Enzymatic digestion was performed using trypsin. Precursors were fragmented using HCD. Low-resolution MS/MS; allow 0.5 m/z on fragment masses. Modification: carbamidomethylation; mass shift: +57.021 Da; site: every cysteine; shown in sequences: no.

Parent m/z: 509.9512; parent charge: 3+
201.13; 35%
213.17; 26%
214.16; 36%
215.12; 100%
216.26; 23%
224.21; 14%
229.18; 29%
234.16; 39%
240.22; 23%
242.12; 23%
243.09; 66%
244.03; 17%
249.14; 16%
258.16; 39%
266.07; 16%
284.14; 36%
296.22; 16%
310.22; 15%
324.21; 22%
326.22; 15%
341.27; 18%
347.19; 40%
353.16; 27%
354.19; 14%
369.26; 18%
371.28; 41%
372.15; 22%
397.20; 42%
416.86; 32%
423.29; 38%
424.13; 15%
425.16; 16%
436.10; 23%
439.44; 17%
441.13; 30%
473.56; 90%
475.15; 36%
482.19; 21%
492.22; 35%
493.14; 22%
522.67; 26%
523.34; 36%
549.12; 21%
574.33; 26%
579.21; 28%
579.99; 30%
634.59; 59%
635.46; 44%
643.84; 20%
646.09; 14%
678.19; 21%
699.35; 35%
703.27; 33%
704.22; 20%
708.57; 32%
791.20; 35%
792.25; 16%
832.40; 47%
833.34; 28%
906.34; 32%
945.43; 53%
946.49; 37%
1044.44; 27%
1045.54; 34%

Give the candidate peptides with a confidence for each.
IEQLVLEEVKGDR
ID confidence: 0.99

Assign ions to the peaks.
m/z 215.12: a2
m/z 243.09: b2
m/z 347.19: y3
m/z 353.16: b3-H2O
m/z 371.28: b3
m/z 416.86: y7^2
m/z 473.56: y8^2
m/z 475.15: y4
m/z 522.67: y9^2
m/z 574.33: y5
m/z 579.21: y10^2
m/z 643.84: y11^2
m/z 703.27: y6
m/z 704.22: y6+i
m/z 832.40: y7
m/z 833.34: y7+i
m/z 945.43: y8
m/z 946.49: y8+i
m/z 1044.44: y9